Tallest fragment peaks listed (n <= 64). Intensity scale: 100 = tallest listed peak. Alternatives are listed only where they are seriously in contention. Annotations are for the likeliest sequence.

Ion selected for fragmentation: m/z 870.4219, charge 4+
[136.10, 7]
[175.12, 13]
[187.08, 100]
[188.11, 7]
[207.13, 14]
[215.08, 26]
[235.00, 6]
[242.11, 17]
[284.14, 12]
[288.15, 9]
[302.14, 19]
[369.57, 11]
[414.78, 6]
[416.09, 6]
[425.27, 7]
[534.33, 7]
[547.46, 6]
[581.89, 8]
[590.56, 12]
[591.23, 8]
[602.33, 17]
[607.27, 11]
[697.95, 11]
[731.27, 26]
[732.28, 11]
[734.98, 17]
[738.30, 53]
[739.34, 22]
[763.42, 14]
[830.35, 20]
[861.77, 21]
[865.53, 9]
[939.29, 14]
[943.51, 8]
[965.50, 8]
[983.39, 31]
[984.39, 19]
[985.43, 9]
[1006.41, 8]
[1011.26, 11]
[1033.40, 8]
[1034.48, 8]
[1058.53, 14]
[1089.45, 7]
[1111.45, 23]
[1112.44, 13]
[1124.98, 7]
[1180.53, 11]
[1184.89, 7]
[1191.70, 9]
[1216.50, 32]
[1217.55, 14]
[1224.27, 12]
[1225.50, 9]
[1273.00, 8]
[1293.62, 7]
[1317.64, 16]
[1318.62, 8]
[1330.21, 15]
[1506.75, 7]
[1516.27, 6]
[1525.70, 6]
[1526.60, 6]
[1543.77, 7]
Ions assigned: 136.10 (Imm-Y), 175.12 (y1), 187.08 (a2), 215.08 (b2), 284.14 (b3-H2O), 288.15 (y2), 302.14 (b3), 369.57 (y6++), 425.27 (y3), 734.98 (y12++), 738.30 (y6), 739.34 (y6 isotope), 763.42 (y13++), 861.77 (y15++), 965.50 (y8-H2O), 983.39 (y8), 984.39 (y8 isotope), 1006.41 (b19++), 1111.45 (y9), 1112.44 (y9 isotope), 1273.00 (y22++), 1506.75 (y27-H2O++), 1525.70 (y13), 1526.60 (y13 isotope), 1543.77 (a14)
Peptide call: TLSFGSDLNYSTREDAPVGPFLQNMPSEHIR, 99%
PTMs: none | Molecular formula: C152H232N42O50S | Backbone bonds with an ion: 12 of 30 | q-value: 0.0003

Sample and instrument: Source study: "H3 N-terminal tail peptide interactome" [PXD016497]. The material is from Xenopus laevis. The sample: material: egg extract; extract: biotinylated H3.3 N-terminal tail peptide pull-down, streptavidin beads. The protease used was trypsin. Instrument and fragmentation method: Orbitrap Fusion, HCD. Fragment masses are of low resolution, good to about 0.5 m/z.